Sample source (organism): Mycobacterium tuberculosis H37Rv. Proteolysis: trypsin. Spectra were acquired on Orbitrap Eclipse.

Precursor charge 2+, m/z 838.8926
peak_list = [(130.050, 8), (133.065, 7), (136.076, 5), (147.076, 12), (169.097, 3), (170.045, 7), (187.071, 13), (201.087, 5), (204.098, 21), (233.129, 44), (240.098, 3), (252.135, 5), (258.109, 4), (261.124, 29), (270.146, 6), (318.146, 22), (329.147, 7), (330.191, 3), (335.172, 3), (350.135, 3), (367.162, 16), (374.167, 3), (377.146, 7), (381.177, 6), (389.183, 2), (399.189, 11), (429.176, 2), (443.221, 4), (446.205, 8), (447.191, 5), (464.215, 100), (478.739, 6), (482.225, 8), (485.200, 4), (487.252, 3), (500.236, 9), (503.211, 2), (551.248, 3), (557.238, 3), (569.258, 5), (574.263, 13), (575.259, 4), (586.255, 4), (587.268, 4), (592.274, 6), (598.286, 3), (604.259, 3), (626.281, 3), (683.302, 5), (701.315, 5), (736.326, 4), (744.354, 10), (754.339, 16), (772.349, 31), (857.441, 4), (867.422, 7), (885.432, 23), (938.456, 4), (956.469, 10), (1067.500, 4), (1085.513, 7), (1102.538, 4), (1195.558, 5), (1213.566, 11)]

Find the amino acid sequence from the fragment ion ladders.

The 2+ precursor at m/z 838.8926 corresponds to a neutral mass of 1675.771 Da.

y series (read from the C-terminus; start 19.018, water plus a proton):
y1 147.076: +128.058 = Q
y2 204.098: +57.022 = G
y3 367.162: +163.064 = Y
y4 464.215: +97.053 = P
y5 592.274: +128.059 = Q
Beyond the last y ion, up to the whole peptide (MH+): 1084.50 = a stretch that the mass alone does not identify

b-ion ladder, read starting at the N-terminus, from a single proton (1.007):
b2 169.097: +168.090 = a gap, perhaps A + P
b3 270.146: +101.049 = T
b4 399.189: +129.043 = E
b5 500.236: +101.047 = T
b6 587.268: +87.032 = S
b 701.315: +114.047 = tentatively N, or G + G
b 772.349: +71.034 = A
b 885.432: +113.083 = L/I
b 956.469: +71.037 = A
b 1085.513: +129.044 = E
b 1213.566: +128.053 = Q

These singly charged ions give only part of the sequence: [168.090]TETS[114.047]ALAEQPYGQ. L = Leu or Ile.

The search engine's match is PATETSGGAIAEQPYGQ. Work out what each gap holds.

168.090 = PA (calculated 168.090)
114.047 = GG (calculated 114.043)
The whole peptide comes to 1675.769 Da, against 1675.771 measured.

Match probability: 99%
Fragment matches: y1 (147.08), y2 (204.10), y3 (367.16), y4 (464.22), y5 (592.27), b2 (169.10), b3 (270.15), b4 (399.19), b5 (500.24), b6 (587.27), b8 (701.32), b9 (772.35), b10 (885.43), b11 (956.47), b12 (1085.51), b13 (1213.57), y1-NH3 (130.05), y2-NH3 (187.07), y3-NH3 (350.14), y4-H2O (446.21), y4-NH3 (447.19), b3-H2O (252.14), b4-H2O (381.18), b5-H2O (482.23), b6-H2O (569.26), b7-H2O (626.28), b8-H2O (683.30), b9-H2O (754.34), b10-H2O (867.42), b11-H2O (938.46), b12-H2O (1067.50), b13-H2O (1195.56), a9 (744.35), a10 (857.44), internal-AE (201.09), internal-PY-CO (233.13), internal-EQ-H2O (240.10), internal-EQ (258.11), internal-PY (261.12), internal-PYG (318.15), internal-AEQ (329.15), internal-QPY (389.18), imm Y (136.08)